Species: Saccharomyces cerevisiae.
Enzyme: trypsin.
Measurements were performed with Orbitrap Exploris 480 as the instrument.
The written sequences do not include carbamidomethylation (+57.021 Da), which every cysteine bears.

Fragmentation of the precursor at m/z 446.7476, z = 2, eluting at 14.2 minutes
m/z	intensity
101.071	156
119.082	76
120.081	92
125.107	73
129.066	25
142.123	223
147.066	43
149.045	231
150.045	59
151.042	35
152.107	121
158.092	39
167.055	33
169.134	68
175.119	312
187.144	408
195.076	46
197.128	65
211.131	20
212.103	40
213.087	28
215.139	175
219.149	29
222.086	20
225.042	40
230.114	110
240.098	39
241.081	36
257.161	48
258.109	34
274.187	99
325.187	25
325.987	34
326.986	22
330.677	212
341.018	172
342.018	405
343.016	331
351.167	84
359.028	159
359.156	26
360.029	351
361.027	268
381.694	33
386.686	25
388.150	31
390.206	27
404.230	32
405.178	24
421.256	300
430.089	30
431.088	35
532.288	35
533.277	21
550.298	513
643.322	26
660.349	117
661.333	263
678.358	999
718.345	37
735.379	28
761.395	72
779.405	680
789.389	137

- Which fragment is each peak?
  175.119 (y1+) | 274.187 (y2+) | 421.256 (y3+) | 550.298 (y4+) | 678.358 (y5+) | 779.405 (y6+) | 390.206 (y6++) | 215.139 (b2+) | 158.092 (y1-NH3+) | 257.161 (y2-NH3+) | 404.230 (y3-NH3+) | 532.288 (y4-H2O+) | 533.277 (y4-NH3+) | 660.349 (y5-H2O+) | 661.333 (y5-NH3+) | 330.677 (y5-H2O++) | 761.395 (y6-H2O+) | 381.694 (y6-NH3++) | 197.128 (b2-H2O+) | 325.187 (b3-H2O+) | 187.144 (a2+) | 212.103 (internal-TQ-H2O) | 230.114 (internal-TQ) | 240.098 (internal-QE-H2O) | 258.109 (internal-QE) | 359.156 (internal-TQE) | 405.178 (internal-QEF) | 101.071 (imm Q) | 120.081 (imm F)

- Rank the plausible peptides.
  LTQEFVR
Match confidence: 0.99
Not ruled out: none

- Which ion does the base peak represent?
  mz=678.358; ion=y5+; description=the last 5 residues (QEFVR), charge 1+